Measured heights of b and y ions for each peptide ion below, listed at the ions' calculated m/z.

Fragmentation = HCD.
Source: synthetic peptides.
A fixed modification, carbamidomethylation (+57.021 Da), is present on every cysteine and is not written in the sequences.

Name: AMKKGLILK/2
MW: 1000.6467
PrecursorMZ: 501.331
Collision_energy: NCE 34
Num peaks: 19
147.113 100 y1
203.085 13 b2
260.197 55 y2
331.180 4 b3
371.736 5 b7^2
373.281 11 y3
400.292 53 y7^2
428.278 2 b8^2
459.275 9 b4
465.812 37 y8^2
486.365 3 y4
516.296 7 b5
543.386 60 y5
629.380 24 b6
671.481 93 y6
742.464 45 b7
799.576 77 y7
855.548 21 b8
930.617 5 y8

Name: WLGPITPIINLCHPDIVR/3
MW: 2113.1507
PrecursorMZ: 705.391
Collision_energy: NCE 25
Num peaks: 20
175.119 3 y1
300.171 15 b2
357.192 5 b3
387.271 1 y3
562.287 1 y9^2
567.329 1 b5
599.351 5 y5
618.830 2 y10^2
668.377 1 b6
723.898 42 y12^2
736.410 4 y6
774.422 21 y13^2
830.964 3 y14^2
879.490 24 y15^2
896.441 3 y7
908.001 100 y16^2
964.543 9 y17^2
1123.568 2 y9
1236.652 1 y10
1446.789 5 y12

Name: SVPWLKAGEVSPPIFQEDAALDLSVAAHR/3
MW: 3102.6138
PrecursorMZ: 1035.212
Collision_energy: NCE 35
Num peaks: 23
175.119 44 y1
187.108 23 b2
312.178 20 y2
383.215 20 y3
454.252 30 y4
484.764 9 b9^2
553.320 25 y5
583.324 32 b5
640.353 49 y6
753.437 100 y7
868.464 73 y8
933.493 8 b17^2
968.520 62 b9
975.508 65 y18^2
981.548 76 y9
1052.585 67 y10
1067.588 14 b10
1123.622 54 y11
1154.620 26 b11
1238.649 60 y12
1367.691 48 y13
1495.750 22 y14
1642.818 22 y15

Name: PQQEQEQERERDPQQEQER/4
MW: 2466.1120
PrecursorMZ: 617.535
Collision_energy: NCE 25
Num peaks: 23
175.119 5 y1
226.119 41 b2
354.177 7 b3
432.220 2 y3
457.720 2 y7^2
483.220 6 b4
490.906 2 y11^3
518.569 38 b12^3
561.263 3 y4
576.607 7 y13^3
593.284 13 y9^2
611.278 5 b5
619.621 4 y14^3
636.293 2 b15^3
662.307 11 y15^3
679.307 3 b16^3
705.321 18 y16^3
740.321 4 b6
748.008 100 y17^3
765.007 5 b18^3
777.351 3 b12^2
790.694 34 y18^3
914.433 12 y7

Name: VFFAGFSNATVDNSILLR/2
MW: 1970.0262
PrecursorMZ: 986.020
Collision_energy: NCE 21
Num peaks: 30
175.119 50 y1
247.144 32 b2
288.203 34 y2
394.213 50 b3
401.287 52 y3
465.250 29 b4
514.371 12 y4
522.271 27 b5
601.403 14 y5
651.854 7 y12^2
669.340 61 b6
715.446 34 y6
753.899 15 y14^2
756.372 20 b7
789.418 40 y15^2
830.473 90 y7
862.952 96 y16^2
870.414 10 b8
929.541 53 y8
941.452 38 b9
1030.589 99 y9
1042.499 19 b10
1101.626 51 y10
1141.568 17 b11
1215.669 73 y11
1302.701 100 y12
1449.770 39 y13
1506.791 77 y14
1570.754 12 b15
1577.828 27 y15

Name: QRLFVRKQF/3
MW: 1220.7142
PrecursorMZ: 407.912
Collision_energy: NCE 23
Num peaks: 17
166.086 40 y1
273.163 2 b4^2
285.167 2 b2
294.145 3 y2
339.208 2 y5^2
398.251 5 b3
400.748 9 b6^2
412.742 3 y6^2
422.240 2 y3
464.796 62 b7^2
469.285 3 y7^2
528.825 100 b8^2
545.319 8 b4
547.335 1 y8^2
578.341 5 y4
644.388 3 b5
677.409 4 y5

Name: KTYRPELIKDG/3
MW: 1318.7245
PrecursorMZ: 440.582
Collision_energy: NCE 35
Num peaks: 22
191.066 70 y2
230.150 3 b2
273.168 1 y5^2
275.161 3 b4^2
319.161 100 y3
386.216 4 y7^2
388.208 5 b6^2
432.245 12 y4
444.751 11 b7^2
464.267 5 y8^2
501.293 10 b8^2
545.329 4 y5
545.798 32 y9^2
549.314 2 b4
565.340 1 b9^2
596.322 75 y10^2
674.372 1 y6
771.425 7 y7
775.410 4 b6
888.494 9 b7
927.526 1 y8
1001.578 10 b8

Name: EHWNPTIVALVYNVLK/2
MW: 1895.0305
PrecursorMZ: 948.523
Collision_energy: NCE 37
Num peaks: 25
147.113 8 y1
260.197 13 y2
267.109 100 b2
359.265 5 y3
453.188 51 b3
473.308 9 y4
489.246 8 b8^2
524.764 7 b9^2
567.231 10 b4
636.372 14 y5
664.284 1 b5
735.440 7 y6
765.331 2 b6
848.524 6 y7
878.416 4 b7
919.561 7 y8
977.484 4 b8
1018.630 6 y9
1048.521 10 b9
1131.714 3 y10
1161.605 4 b10
1260.674 3 b11
1329.814 10 y12
1443.857 2 y13
1629.936 1 y14

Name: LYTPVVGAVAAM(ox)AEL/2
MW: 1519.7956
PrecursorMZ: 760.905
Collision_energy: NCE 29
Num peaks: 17
132.102 63 y1
277.155 100 b2
332.182 18 y3
378.202 72 b3
479.217 31 y4
550.254 28 y5
621.291 26 y6
673.392 39 b6
720.360 26 y7
801.451 28 b8
848.418 20 y9
900.519 19 b9
947.487 18 y10
971.556 16 b10
1042.593 17 b11
1143.608 26 y12
1389.708 29 b14

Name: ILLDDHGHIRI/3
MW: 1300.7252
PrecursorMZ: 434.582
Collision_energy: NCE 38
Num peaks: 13
132.102 72 y1
227.175 14 b2
288.203 25 y2
298.187 6 y5^2
366.717 29 y6^2
401.287 19 y3
424.230 7 y7^2
481.744 37 y8^2
538.346 24 y4
595.367 100 y5
732.426 47 y6
847.453 10 y7
962.480 24 y8

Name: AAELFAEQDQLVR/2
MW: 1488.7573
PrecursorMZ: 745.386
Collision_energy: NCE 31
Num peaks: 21
143.081 36 b2
175.119 19 y1
272.124 75 b3
274.187 11 y2
385.208 26 b4
387.271 8 y3
444.233 2 y7^2
515.330 18 y4
532.277 10 b5
553.285 3 y9^2
603.314 4 b6
609.828 4 y10^2
630.357 17 y5
674.349 1 y11^2
732.356 2 b7
758.416 29 y6
887.458 52 y7
958.495 100 y8
1105.564 79 y9
1218.648 17 y10
1347.690 3 y11

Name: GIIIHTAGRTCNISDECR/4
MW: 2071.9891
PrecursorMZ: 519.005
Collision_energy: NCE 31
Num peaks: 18
171.113 20 b2
175.119 7 y1
284.197 6 b3
333.629 2 y5^2
335.150 18 y2
464.192 19 y3
559.579 100 y14^3
579.219 28 y4
597.274 19 y15^3
634.969 60 y16^3
647.838 35 b12^2
666.251 48 y5
684.293 12 y11^2
704.380 5 b13^2
719.812 22 y12^2
770.336 69 y13^2
838.865 38 y14^2
895.407 2 y15^2